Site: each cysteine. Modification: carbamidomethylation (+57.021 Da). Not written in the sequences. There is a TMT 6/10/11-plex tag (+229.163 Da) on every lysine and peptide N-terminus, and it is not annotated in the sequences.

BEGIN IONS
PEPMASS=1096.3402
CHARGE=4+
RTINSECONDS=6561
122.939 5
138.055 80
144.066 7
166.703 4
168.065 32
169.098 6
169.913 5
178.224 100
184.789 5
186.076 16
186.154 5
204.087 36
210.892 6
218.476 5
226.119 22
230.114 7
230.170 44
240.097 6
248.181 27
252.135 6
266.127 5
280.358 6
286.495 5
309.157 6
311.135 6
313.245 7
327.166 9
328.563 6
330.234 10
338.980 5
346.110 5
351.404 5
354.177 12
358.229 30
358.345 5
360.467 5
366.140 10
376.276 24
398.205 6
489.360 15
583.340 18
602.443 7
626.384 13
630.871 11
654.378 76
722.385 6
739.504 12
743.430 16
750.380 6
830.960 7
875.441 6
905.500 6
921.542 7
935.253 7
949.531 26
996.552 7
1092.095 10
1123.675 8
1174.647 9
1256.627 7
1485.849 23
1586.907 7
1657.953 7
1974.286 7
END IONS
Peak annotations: y1 +K (376.28), y2 +L (489.36), y3 +L (602.44), y4 +H (739.50), y7 +QQQ (1123.68), y8^2+ +H (630.87), y10 +PQ (1485.85), y10^2+ (743.43), y11 +T (1586.91), y17^2+ (1092.10), b1 +Q (358.23), b3 +PQ (583.34), b4 +A (654.38), b7 +PPT (949.53), b9 +PQ (1174.65), a1 (330.23), a4 (626.38), a7 (921.54), internal TPQ-H2O (309.16), internal TPQ (327.17), internal PQQ (354.18), internal QTPA (398.21), whole tag (230.17)
Top candidate: QPQAPPTPQQTPATQTQGLPTQAQATPQHQQQHLLK
Posterior probability: 0.90
Could also be: nothing close
Formula: C185[13C]8H311N55[15N]2O59 | Calculated monoisotopic mass: 4381.3297 Da | Intensity explained: 44% | Bond coverage: 14 of 35 | From protein: AP2-associated protein kinase 1 (Aak1, Q3UHJ0) | Position in protein: 435-470 | Species: Mus musculus | Order taken from the database: P2-Q3, P5-T7, P8-Q9, Q10-L19, P20-A25, P27-Q28

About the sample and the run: Organism: Mus musculus. Sample conditions: strain: mouse embryonic fibroblasts; material: cells; medium: 25 mM glucose medium; extract: Fe-NTA phosphopeptide enrichment; mixed genotypes: IRE1 knockout and IRE1 knockout with IRE1-HA re-expression. Protease for the digest: trypsin. Fragmentation was carried out by HCD, with Orbitrap Fusion Lumos as the instrument.